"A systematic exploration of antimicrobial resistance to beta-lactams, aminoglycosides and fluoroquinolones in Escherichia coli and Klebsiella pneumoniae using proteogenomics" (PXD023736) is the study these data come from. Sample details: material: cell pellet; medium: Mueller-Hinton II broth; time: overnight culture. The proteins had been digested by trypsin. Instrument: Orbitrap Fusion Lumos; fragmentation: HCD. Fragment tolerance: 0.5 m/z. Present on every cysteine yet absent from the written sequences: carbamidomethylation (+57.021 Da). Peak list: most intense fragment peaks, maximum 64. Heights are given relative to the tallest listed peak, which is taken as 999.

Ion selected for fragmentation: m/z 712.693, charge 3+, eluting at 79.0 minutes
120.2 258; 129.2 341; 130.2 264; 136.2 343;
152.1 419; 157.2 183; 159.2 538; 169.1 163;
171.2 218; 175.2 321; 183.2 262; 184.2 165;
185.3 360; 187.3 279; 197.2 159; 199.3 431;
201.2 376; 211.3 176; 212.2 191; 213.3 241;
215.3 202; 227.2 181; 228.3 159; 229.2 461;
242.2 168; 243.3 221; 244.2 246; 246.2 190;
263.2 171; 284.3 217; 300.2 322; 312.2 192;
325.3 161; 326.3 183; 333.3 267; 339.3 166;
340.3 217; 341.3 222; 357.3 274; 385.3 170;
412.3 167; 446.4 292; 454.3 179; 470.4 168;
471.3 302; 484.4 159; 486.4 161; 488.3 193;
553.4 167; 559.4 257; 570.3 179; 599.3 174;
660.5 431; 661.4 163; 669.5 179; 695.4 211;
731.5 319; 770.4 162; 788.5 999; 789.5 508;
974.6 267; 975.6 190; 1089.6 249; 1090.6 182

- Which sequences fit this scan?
  NNAGMVVTLM(+15.99)DWGATLLSAR, probability 98%

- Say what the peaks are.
  157.2 y1-H2O
159.2 immonium W
175.2 y1
201.2 a2
229.2 b2
246.2 y2
300.2 b3
333.3 y3
357.3 b4
446.4 y4
488.3 b5
559.4 y5
570.3 b6-NH3
660.5 y6
661.4 y6 iso1
731.5 y7
770.4 b8-NH3 or y8-H2O
788.5 y8
974.6 y9
975.6 y9 iso1
1089.6 y10
1090.6 y10 iso1

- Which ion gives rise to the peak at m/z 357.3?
  m/z 357.3 is due to b4, that is, the first 4 residues (NNAG), charge 1+.

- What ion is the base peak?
  What appears at m/z 788.5 is y8, namely the last 8 residues (GATLLSAR), charge 1+.

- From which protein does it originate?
  Aldose 1-epimerase (galM, P0A9C3), residues 22 to 41.

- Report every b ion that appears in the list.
  b2, b3, b4 and b5.